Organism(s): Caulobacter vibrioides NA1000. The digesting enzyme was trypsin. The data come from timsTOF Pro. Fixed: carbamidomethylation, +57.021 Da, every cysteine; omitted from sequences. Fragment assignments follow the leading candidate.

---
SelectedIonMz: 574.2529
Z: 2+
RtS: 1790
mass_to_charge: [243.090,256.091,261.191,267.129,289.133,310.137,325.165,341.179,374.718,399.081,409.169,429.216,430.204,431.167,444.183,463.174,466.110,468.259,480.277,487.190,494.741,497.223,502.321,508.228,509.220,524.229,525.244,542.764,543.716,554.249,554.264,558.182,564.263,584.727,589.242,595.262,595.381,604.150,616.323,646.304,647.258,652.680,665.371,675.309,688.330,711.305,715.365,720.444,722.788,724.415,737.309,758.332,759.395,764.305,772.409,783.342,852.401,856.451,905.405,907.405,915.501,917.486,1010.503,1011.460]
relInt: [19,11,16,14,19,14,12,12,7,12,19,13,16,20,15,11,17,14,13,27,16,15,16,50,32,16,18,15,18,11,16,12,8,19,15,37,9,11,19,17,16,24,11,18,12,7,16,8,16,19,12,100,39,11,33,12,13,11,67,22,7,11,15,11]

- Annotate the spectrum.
  289.133 y2-NH3; 508.228 y8-H2O 2+; 524.229 y4; 595.262 y5; 711.305 b7; 758.332 y6; 905.405 y7

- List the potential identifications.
  GGQFYASMMR (confidence 99%)

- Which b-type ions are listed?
  b7.

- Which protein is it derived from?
  2-dehydro-3-deoxygluconokinase (CCNA_01563, A0A0H3C7R2), residues 288 to 297.